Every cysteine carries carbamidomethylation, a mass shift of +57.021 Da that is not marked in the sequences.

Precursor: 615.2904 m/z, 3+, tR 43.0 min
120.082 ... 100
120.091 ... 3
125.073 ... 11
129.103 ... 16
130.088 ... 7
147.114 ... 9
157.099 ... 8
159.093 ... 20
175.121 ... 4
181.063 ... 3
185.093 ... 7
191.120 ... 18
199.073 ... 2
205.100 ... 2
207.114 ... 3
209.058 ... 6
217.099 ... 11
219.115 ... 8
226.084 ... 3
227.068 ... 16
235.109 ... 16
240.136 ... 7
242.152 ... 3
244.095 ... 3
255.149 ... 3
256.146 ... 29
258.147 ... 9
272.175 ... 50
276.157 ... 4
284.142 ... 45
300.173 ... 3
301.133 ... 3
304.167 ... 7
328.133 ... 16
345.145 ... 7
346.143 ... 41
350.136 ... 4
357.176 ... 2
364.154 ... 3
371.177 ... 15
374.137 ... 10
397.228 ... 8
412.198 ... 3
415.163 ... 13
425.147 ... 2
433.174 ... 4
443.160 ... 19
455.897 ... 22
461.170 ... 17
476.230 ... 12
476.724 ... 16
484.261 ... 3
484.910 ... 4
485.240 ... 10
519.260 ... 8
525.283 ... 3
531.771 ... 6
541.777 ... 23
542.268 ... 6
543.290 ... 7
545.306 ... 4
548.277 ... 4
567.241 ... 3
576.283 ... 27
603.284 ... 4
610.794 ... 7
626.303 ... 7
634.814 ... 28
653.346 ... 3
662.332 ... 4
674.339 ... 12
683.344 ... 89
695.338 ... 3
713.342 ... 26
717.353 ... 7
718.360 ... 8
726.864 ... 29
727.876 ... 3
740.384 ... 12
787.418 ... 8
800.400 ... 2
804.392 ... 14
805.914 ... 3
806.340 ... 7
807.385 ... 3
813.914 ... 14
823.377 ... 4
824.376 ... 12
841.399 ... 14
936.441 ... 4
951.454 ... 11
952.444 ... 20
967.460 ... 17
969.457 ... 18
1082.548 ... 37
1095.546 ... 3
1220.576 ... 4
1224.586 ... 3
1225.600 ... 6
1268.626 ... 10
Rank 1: EN[Deamidated]FSPWIQQHGGWEK (confidence 99%)
Monoisotopic mass: 1842.8325 Da | Precursor mass error: +9.1 ppm | Share of listed intensity explained: 65% | Cleavages seen: 12 of 14 | Stretches of unproven order: E1-N2, G12-W13
Labelled peaks:
m/z 147.11: y1
m/z 276.16: y2
m/z 519.26: y4
m/z 576.28: y5
m/z 713.34: y6
m/z 357.18: y6^2
m/z 841.40: y7
m/z 969.46: y8
m/z 485.24: y8^2
m/z 1082.55: y9
m/z 541.78: y9^2
m/z 1268.63: y10
m/z 634.81: y10^2
m/z 683.34: y11^2
m/z 726.86: y12^2
m/z 484.91: y12^3
m/z 800.40: y13^2
m/z 129.10: y1-H2O
m/z 130.09: y1-NH3
m/z 258.15: y2-H2O
m/z 695.34: y6-H2O
m/z 824.38: y7-NH3
m/z 412.20: y7-H2O^2
m/z 951.45: y8-H2O
m/z 952.44: y8-NH3
m/z 476.23: y8-H2O^2
m/z 476.72: y8-NH3^2
m/z 626.30: y10-NH3^2
m/z 674.34: y11-H2O^2
m/z 227.07: b2-H2O
m/z 374.14: b3-H2O
m/z 461.17: b4-H2O
m/z 364.15: a3
m/z 157.10: internal SP-CO
m/z 185.09: internal SP
m/z 207.11: internal FS-CO
m/z 217.10: internal FS-H2O
m/z 235.11: internal FS
m/z 242.15: internal IQ
m/z 256.15: internal PW-CO
m/z 284.14: internal PW
m/z 300.17: internal WI
m/z 301.13: internal GGW
m/z 350.14: internal N[Deamidated]FS
m/z 371.18: internal SPW
m/z 397.23: internal PWI
m/z 484.26: internal SPWI
m/z 525.28: internal PWIQ
m/z 653.35: internal PWIQQ
m/z 120.08: imm. F
m/z 159.09: imm. W

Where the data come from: Organism of origin: Homo sapiens. The peptides come from proteins digested with trypsin. Fragmentation method: HCD.